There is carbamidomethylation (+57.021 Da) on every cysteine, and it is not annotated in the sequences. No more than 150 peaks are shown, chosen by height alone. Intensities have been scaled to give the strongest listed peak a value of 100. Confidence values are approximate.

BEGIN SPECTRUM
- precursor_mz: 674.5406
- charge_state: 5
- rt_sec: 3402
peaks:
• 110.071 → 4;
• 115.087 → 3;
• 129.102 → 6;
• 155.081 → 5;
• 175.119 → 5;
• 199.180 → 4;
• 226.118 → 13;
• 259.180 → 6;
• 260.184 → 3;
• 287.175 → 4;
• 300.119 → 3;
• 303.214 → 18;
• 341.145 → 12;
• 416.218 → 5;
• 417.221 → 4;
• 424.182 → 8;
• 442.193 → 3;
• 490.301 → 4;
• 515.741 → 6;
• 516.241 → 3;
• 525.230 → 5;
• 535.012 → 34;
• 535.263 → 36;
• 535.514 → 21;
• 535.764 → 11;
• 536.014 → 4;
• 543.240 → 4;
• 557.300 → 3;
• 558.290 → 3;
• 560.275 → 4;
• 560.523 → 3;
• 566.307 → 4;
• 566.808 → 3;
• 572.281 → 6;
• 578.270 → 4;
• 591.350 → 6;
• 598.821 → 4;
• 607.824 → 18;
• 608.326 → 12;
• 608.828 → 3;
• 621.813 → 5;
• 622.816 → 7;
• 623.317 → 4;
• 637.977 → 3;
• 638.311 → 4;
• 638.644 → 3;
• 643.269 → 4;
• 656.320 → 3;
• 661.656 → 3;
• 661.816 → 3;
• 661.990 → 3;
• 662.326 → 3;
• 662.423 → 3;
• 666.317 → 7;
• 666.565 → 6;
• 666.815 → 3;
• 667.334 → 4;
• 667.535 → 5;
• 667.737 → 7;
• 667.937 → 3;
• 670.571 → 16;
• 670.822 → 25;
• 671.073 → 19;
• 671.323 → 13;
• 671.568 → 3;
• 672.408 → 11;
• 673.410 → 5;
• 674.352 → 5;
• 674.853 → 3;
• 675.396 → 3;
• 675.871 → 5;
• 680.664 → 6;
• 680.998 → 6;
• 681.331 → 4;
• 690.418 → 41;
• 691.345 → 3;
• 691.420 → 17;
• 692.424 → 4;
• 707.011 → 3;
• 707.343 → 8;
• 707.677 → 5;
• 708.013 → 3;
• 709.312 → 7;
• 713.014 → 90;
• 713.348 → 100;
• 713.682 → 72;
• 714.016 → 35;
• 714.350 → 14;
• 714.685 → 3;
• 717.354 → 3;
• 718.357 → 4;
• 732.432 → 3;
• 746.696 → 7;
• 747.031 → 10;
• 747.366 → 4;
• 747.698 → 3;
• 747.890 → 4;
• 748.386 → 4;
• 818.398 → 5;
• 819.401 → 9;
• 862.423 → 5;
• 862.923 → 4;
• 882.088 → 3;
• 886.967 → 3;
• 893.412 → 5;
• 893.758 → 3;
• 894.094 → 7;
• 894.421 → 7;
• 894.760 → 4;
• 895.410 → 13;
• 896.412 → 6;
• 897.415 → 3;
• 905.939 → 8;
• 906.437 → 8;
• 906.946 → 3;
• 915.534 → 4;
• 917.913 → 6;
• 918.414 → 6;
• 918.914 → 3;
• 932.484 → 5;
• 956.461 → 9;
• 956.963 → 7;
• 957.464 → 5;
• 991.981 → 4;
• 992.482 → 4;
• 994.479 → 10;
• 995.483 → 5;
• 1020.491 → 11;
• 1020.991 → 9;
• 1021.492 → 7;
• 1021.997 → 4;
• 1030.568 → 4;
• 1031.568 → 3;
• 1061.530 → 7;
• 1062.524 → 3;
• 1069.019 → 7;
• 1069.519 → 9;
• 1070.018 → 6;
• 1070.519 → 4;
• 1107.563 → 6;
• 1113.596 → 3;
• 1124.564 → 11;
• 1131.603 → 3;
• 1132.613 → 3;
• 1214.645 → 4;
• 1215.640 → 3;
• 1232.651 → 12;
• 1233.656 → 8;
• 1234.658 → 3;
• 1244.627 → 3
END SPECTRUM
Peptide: KTIFTVPQDTTPGATSNDLHHLVSVMCDKR
Confidence: 0.99
Competing matches: none close
Molecular formula: C144H234N42O47S2
Theoretical neutral mass: 3367.6653 Da
Error: +0.4 ppm
Explained intensity: 65%
Source protein: Condensin complex subunit 1 (dpy-28, Q9U2M1)
Position in protein: 1084-1113
Protein's organism: Caenorhabditis elegans
Order not shown by the fragments: K1-F4, P7-Q8, D9-T10, N17-D18, S24-V25, C27-D28
Peak annotations:
H immonium	110.071
int PG	155.081
y1	175.119
int PQ	226.118
b5-H2O++	287.175
y2	303.214
int PQD	341.145
int PQDT	442.193
b4	490.301
int PQDTT	543.240
b10-H2O++	557.300
b10++	566.307
b10++ iso1	566.808
y4	578.270
b5	591.350
b11-H2O++	607.824
b11-H2O++ iso1	608.326
b11-H2O++ iso2	608.828
y10++	622.816
y10++ iso1	623.317
y16+++	637.977
y16+++ iso1	638.311
y16+++ iso2	638.644
y17+++	661.656
y17+++ iso1	661.990
y17+++ iso2	662.326
a6	662.423
b6-H2O	672.408
b6-H2O iso1	673.410
y18+++	680.664
y18+++ iso1	680.998
y18+++ iso2	681.331
b6	690.418
y11++	691.345
b6 iso1	691.420
b6 iso2	692.424
y5	709.312
y19+++	713.014
y19+++ iso1	713.348
y19+++ iso2	713.682
y19+++ iso3	714.016
y20+++	746.696
y20+++ iso1	747.031
y20+++ iso2	747.366
y20+++ iso3	747.698
y12++	747.890
y12++ iso1	748.386
y14++	862.423
y14++ iso1	862.923
y24+++	893.758
y24+++ iso1	894.094
y24+++ iso2	894.421
y24+++ iso3	894.760
y7	895.410
y7 iso1	896.412
y7 iso2	897.415
y15++	905.939
y15++ iso1	906.437
y15++ iso2	906.946
b8	915.534
y16++	956.461
y16++ iso1	956.963
y16++ iso2	957.464
y17++	991.981
y17++ iso1	992.482
y8	994.479
y8 iso1	995.483
y18++	1020.491
y18++ iso1	1020.991
y18++ iso2	1021.492
y18++ iso3	1021.997
y19++	1069.019
y19++ iso1	1069.519
y19++ iso2	1070.018
y19++ iso3	1070.519
y9	1107.563
b10-H2O	1113.596
b10	1131.603
b10 iso1	1132.613
b11-H2O	1214.645
b11-H2O iso1	1215.640
b11	1232.651
b11 iso1	1233.656
b11 iso2	1234.658
y10	1244.627

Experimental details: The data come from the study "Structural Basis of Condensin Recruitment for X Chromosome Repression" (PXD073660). Sample origin: Caenorhabditis elegans. Sample details: treatment: BS3 cross-linking; dose: 0.5 mM BS3; extract: in-gel trypsin digest of cross-linked bands. Peptides were generated by digestion with trypsin. For these measurements the instrument was Orbitrap Ascend.